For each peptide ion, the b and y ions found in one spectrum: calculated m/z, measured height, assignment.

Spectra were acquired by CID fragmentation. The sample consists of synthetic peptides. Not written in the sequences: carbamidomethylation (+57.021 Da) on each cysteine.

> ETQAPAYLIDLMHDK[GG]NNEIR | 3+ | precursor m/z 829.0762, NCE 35
323.169	5	y5++
430.193	1	b4+
692.344	1	y10++
749.857	1	y11++
806.399	4	y12++
862.941	5	y13++
944.473	3	y14++
979.991	2	y15++
1028.518	100	y16++
1064.036	7	y17++
1128.066	3	y18++

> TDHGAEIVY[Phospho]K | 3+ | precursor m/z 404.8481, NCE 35
147.113	5	y1+
217.082	1	b2+
241.603	5	b5++
245.109	23	y3++
301.651	33	y4++
306.125	19	b6++
354.141	17	b3+
362.667	62	b7++
366.172	5	y5++
390.142	61	y2+
412.201	1	b8++
430.202	1	y7++
482.199	11	b5+
489.211	100	y3+
498.731	14	y8++
533.716	2	b9++
556.245	8	y9++
602.295	24	y4+
611.242	46	b6+
724.326	28	b7+

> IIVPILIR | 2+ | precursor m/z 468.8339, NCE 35
227.175	53	b2+
306.216	6	y5++
326.244	45	b3+
355.750	29	y6++
611.424	100	y5+
710.492	74	y6+
823.576	2	y7+

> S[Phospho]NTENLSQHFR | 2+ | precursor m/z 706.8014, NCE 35
282.049	3	b2+
322.187	34	y2+
383.096	2	b3+
394.214	2	y6++
451.236	7	y7++
459.246	51	y3+
512.139	2	b4+
515.757	8	y8++
546.211	2	b9++
566.281	52	y9++
587.305	28	y4+
623.302	65	y10++
626.182	5	b5+
674.337	100	y5+
739.266	8	b6+
787.421	32	y6+
826.298	2	b7+
901.464	59	y7+
954.356	1	b8+
1030.506	18	y8+
1091.415	14	b9+
1131.554	3	y9+
1238.484	10	b10+

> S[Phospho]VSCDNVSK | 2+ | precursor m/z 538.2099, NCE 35
224.132	1	y4++
234.145	35	y2+
267.074	29	b2+
281.645	2	y5++
333.213	7	y3+
354.106	10	b3+
361.661	5	y6++
405.177	12	y7++
447.256	12	y4+
454.711	27	y8++
514.137	16	b4+
562.283	13	y5+
629.164	9	b5+
722.314	20	y6+
743.207	8	b6+
809.346	100	y7+
842.275	18	b7+
929.307	9	b8+

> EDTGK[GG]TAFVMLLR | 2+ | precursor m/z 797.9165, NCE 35
288.203	9	y2+
401.287	28	y3+
532.328	51	y4+
596.847	9	y9++
597.777	3	b10++
625.358	11	y10++
631.396	35	y5+
645.284	14	b5+
675.882	54	y11++
710.861	2	b12++
733.395	5	y12++
746.332	7	b6+
778.464	43	y6+
817.369	5	b7+
849.502	45	y7+
950.549	100	y8+
964.437	7	b8+
1063.505	13	b9+
1192.687	5	y9+
1194.546	5	b10+
1249.708	6	y10+
1307.630	4	b11+
1420.714	6	b12+

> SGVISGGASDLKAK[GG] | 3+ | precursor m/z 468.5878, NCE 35
145.061	1	b2+
244.129	29	b3+
261.156	5	y1+
287.190	4	y4++
332.193	3	y2+
344.703	2	y5++
357.213	18	b4+
388.219	6	y6++
423.738	4	y7++
444.245	15	b5+
452.248	6	y8++
460.288	17	y3+
480.759	25	y9++
501.267	3	b6+
524.275	92	y10++
558.288	2	b7+
572.304	12	b13++
573.372	9	y4+
580.817	100	y11++
629.325	3	b8+
630.351	17	y12++
658.862	3	y13++
688.399	5	y5+
716.357	1	b9+
775.431	4	y6+
831.384	3	b10+

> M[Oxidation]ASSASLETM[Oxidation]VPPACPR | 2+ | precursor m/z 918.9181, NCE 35
272.172	2	y2+
432.202	15	y3+
600.292	5	y5+
664.297	1	b7+
697.345	100	y6+
793.340	3	b8+
796.413	11	y7+
894.387	2	b9+
943.449	3	y8+
1041.423	5	b10+
1044.496	9	y9+
1140.491	52	b11+
1173.539	8	y10+
1237.544	3	b12+
1286.623	3	y11+
1373.655	5	y12+
1405.634	17	b14+
1444.692	2	y13+
1565.664	6	b15+